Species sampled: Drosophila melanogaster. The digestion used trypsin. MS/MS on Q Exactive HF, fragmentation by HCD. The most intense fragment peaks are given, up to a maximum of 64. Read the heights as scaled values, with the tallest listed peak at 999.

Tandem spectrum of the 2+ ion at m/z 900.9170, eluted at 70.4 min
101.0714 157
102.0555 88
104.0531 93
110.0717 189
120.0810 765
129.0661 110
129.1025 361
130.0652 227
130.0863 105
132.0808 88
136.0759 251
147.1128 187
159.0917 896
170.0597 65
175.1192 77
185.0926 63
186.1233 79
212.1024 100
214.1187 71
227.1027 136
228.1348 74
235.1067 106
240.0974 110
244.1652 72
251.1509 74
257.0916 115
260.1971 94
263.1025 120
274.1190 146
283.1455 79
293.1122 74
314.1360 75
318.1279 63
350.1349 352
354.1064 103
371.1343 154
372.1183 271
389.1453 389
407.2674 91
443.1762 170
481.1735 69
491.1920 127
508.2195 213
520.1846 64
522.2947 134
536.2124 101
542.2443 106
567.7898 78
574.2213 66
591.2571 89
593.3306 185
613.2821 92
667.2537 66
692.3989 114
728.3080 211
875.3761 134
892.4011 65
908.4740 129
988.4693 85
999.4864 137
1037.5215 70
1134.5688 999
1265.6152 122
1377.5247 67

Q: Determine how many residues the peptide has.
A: It contains 15 residues.

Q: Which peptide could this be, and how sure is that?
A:
* WSDFMPESEVADFIK (99%)

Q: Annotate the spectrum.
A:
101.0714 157 ?
102.0555 88 imm. E
104.0531 93 imm. M
110.0717 189 ?
120.0810 765 imm. F
129.0661 110 ?
129.1025 361 y1-18
130.0652 227 ?
130.0863 105 y1-17
132.0808 88 ?
136.0759 251 ?
147.1128 187 y1
159.0917 896 imm. W
170.0597 65 ?
175.1192 77 ?
185.0926 63 ?
186.1233 79 ?
212.1024 100 ?
214.1187 71 ?
227.1027 136 int. PE
228.1348 74 ?
235.1067 106 int. DF-28
240.0974 110 ?
244.1652 72 ?
251.1509 74 ?
257.0916 115 ?
260.1971 94 y2
263.1025 120 int. DF
274.1190 146 b2
283.1455 79 ?
293.1122 74 ?
314.1360 75 int. PES
318.1279 63 ?
350.1349 352 int. SDF
354.1064 103 ?
371.1343 154 b3-18
372.1183 271 ?
389.1453 389 b3
407.2674 91 y3
443.1762 170 int. PESE
481.1735 69 int. SDFM
491.1920 127 ?
508.2195 213 a4
520.1846 64 ?
522.2947 134 y4
536.2124 101 b4
542.2443 106 int. PESEV
567.7898 78 y10^2
574.2213 66 ?
591.2571 89 ?
593.3306 185 y5
613.2821 92 int. PESEVA
667.2537 66 b5
692.3989 114 y6
728.3080 211 ?
875.3761 134 ?
892.4011 65 parent-17^2
908.4740 129 y8
988.4693 85 ?
999.4864 137 ?
1037.5215 70 y9
1134.5688 999 y10
1265.6152 122 y11
1377.5247 67 ?

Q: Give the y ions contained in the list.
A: y1, y2, y3, y4, y5, y6, y8, y9, y10 and y11.